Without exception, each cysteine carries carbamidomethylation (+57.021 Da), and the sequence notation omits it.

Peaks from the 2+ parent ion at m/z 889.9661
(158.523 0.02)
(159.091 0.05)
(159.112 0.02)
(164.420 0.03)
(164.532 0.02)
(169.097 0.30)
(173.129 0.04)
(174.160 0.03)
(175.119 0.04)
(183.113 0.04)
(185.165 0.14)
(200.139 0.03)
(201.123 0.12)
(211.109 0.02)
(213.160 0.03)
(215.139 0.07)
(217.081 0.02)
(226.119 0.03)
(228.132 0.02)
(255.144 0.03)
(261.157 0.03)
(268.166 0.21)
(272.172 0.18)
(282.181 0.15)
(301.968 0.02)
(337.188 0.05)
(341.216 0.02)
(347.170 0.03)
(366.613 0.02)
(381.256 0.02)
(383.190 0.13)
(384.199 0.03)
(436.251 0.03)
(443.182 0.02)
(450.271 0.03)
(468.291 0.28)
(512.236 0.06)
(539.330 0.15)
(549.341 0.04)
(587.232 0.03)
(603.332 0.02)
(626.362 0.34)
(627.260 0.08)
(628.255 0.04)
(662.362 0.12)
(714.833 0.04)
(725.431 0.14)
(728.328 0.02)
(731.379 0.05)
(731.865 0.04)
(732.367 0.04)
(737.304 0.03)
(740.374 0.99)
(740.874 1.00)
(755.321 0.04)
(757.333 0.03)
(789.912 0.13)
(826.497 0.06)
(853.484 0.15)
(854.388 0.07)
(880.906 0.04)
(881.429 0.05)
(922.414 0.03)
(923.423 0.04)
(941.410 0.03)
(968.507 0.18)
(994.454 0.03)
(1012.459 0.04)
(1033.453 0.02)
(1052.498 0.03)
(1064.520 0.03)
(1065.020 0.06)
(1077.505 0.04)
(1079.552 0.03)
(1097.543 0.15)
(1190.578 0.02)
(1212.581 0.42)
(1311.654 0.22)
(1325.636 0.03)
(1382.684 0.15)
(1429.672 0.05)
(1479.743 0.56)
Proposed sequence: LSVPAVDEDQVSAPVPR
How sure: confident
Calculated mass: 1777.9210 Da
Error: -1.9 ppm
Bond coverage: 13 of 16
Protein: ATP-binding cassette sub-family F member 1 (Abcf1, A0A9J7J6T0)
Protein positions: 105-121
Species: Cricetulus griseus
Neutral mass: 1777.918 Da
Order taken from the database: L1-S2, A5-V6, P14-V15
Peak labels: [(169.097, "int. PA"), (173.129, "a2"), (175.119, "y1"), (183.113, "b2-H2O"), (200.139, "int. QV-CO"), (201.123, "b2"), (228.132, "int. QV"), (255.144, "y2-NH3"), (268.166, "int. VPA"), (272.172, "y2"), (282.181, "b3-H2O"), (383.190, "int. PAVD"), (450.271, "b5-H2O"), (512.236, "int. PAVDE"), (539.330, "y5"), (549.341, "b6-H2O"), (626.362, "y6"), (627.260, "int. PAVDED"), (725.431, "y7"), (731.379, "y14-H2O(2+)"), (731.865, "y14-NH3(2+)"), (732.367, "y14-NH3(2+)+i"), (740.374, "y14(2+)"), (740.874, "y14(2+)+i"), (789.912, "y15(2+)"), (853.484, "y8"), (968.507, "y9"), (1079.552, "y10-H2O"), (1097.543, "y10"), (1212.581, "y11"), (1311.654, "b13"), (1382.684, "y13"), (1479.743, "y14")]

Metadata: The biological source of the sample is Cricetulus griseus. Sample conditions: strain: CHO-K1 (monoclonal antibody producing); material: cells; medium: SFM-II; treatment: temperature shift to 31 °C. Proteolysis was carried out with trypsin. Acquisition: HCD on Orbitrap Eclipse.